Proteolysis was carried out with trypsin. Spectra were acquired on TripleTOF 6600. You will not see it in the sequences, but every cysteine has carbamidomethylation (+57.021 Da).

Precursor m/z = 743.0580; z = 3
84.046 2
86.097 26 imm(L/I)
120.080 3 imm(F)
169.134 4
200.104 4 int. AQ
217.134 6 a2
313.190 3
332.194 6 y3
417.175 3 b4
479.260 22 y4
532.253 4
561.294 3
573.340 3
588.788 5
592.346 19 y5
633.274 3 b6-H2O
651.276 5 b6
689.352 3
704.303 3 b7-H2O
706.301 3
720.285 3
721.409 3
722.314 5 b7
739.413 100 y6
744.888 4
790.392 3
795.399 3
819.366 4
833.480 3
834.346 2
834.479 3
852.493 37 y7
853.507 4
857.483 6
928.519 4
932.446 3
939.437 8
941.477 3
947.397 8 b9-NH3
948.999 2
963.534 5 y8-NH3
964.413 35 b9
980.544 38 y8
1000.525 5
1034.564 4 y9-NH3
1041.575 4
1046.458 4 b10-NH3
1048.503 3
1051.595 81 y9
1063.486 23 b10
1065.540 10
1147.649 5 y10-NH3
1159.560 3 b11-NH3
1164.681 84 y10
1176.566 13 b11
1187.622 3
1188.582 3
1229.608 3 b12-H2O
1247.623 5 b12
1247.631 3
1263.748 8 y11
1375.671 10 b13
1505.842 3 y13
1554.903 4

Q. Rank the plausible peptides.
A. IMDGSFANQVLAQIFLFGQK [0.99]